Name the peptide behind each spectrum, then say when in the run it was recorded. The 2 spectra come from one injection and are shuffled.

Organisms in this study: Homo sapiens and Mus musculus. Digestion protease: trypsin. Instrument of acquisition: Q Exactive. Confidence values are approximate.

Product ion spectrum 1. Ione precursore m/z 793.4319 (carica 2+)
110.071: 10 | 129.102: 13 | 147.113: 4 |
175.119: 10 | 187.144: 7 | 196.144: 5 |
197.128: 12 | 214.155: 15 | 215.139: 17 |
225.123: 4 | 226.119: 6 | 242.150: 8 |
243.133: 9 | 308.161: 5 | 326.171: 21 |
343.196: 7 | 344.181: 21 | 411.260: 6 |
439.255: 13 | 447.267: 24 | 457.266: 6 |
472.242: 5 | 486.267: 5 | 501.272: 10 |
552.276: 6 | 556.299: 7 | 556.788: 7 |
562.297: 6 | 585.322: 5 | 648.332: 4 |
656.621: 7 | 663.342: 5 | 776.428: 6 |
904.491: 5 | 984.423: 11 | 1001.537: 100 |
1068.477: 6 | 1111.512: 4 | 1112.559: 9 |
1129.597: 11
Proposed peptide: ELTLQPGALTN[+0.9840]SGKR (0.99)
Annotation:
* 175.119 = y1
* 447.267 = y4
* 562.297 = y5
* 663.342 = y6
* 776.428 = y7
* 904.491 = y9
* 1001.537 = y10
* 501.272 = y10(2+)
* 1129.597 = y11
* 243.133 = b2
* 344.181 = b3
* 457.266 = b4
* 585.322 = b5
* 1112.559 = y11-NH3
* 556.299 = y11-H2O(2+)
* 556.788 = y11-NH3(2+)
* 225.123 = b2-H2O
* 326.171 = b3-H2O
* 439.255 = b4-H2O
* 215.139 = a2
* 214.155 = int LQ-CO
* 226.119 = int QP
* 242.150 = int LQ
* 343.196 = int TLQ
Recorded at 76.8 min

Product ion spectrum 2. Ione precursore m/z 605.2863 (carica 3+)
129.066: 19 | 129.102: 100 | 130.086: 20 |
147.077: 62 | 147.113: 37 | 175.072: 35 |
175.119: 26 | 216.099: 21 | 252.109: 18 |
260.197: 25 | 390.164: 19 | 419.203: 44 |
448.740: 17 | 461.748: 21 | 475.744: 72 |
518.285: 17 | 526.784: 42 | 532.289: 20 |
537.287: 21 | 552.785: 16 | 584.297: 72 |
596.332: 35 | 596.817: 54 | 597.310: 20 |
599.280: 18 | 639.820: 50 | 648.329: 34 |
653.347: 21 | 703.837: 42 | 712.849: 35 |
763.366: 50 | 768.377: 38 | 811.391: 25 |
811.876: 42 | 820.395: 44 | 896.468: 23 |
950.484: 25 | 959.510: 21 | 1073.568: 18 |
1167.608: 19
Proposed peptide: SSNTEQN[+0.9840]GVKDNNHLR (0.99)
Annotation:
* 175.119 = y1
* 653.347 = y5
* 768.377 = y6
* 896.468 = y7
* 448.740 = y7(2+)
* 526.784 = y9(2+)
* 584.297 = y10(2+)
* 648.329 = y11(2+)
* 712.849 = y12(2+)
* 763.366 = y13(2+)
* 820.395 = y14(2+)
* 175.072 = b2
* 390.164 = b4
* 639.820 = y11-NH3(2+)
* 703.837 = y12-H2O(2+)
* 811.391 = y14-H2O(2+)
* 811.876 = y14-NH3(2+)
* 147.077 = a2
* 599.280 = precursor-H2O(3+)
* 216.099 = int NT
* 252.109 = int NH
Recorded at 26.1 min